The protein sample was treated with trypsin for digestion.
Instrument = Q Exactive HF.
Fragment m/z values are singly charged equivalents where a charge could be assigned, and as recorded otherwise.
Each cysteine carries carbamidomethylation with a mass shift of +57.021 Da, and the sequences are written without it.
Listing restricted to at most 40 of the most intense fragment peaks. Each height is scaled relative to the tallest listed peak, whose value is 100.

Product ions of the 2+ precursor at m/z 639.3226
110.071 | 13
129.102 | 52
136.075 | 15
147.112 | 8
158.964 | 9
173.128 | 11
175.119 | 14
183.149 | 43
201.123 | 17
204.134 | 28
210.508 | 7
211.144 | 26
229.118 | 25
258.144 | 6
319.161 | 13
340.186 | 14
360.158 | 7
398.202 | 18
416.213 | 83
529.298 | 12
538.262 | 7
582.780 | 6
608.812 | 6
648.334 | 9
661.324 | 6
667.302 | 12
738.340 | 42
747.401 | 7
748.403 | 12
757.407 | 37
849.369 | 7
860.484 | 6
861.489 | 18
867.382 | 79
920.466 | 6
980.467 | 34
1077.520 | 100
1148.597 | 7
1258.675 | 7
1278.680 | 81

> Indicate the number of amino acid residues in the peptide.
Its length is 11 residues.

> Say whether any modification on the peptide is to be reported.
No.

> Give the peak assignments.
175.119 [y1 +R] | 538.262 [y4 +EYA] | 667.302 [y5 +E] | 738.340 [y6 +A] | 867.382 [y7 +E] | 980.467 [y8 +L] | 1077.520 [y9 +P] | 582.780 [y10++ +S] | 201.123 [b2 +IS] | 849.369 [y7-H2O] | 173.128 [a2] | 340.186 [int(PLE)] | 136.075 [Imm-Y]

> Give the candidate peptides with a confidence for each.
ISPLEAEEYAR
How sure: 99%

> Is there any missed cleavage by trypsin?
No missed sites.

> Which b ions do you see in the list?
b2.